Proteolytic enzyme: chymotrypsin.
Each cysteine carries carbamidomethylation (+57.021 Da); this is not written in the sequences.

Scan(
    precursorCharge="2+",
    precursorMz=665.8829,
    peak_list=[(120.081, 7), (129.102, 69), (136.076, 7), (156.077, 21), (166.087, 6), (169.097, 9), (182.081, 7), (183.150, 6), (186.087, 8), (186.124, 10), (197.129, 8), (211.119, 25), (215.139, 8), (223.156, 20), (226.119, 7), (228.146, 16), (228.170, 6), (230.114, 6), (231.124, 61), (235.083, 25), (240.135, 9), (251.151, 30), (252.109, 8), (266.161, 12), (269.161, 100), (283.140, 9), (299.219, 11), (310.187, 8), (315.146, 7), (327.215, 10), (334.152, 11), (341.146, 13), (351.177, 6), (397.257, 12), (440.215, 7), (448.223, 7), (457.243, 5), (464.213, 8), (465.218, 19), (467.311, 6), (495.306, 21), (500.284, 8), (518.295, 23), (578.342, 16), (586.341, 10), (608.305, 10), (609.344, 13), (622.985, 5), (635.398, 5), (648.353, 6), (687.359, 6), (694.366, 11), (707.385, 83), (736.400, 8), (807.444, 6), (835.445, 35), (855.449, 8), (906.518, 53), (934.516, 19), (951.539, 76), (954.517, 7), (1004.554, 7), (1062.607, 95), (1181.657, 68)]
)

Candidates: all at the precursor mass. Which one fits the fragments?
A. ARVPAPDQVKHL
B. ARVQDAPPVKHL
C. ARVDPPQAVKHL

Selected: A, ARVPAPDQVKHL. Matched b and y ions per candidate: 10 for A, 8 for B and 8 for C.

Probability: 99%
Peak assignments: 169.097 [PA internal], 197.129 [VP internal], 211.119 [b2-NH3], 228.146 [b2], 228.170 [VK internal], 251.151 [y2-H2O], 266.161 [KH internal], 269.161 [y2], 299.219 [a3], 310.187 [b3-NH3], 327.215 [b3], 341.146 [PDQ internal], 397.257 [y3], 440.215 [PDQV internal], 467.311 [a5], 495.306 [b5], 608.305 [PAPDQV internal], 707.385 [b7], 807.444 [a8], 835.445 [b8], 906.518 [a9], 934.516 [b9], 1004.554 [y9], 1062.607 [b10], 1181.657 [b11-H2O]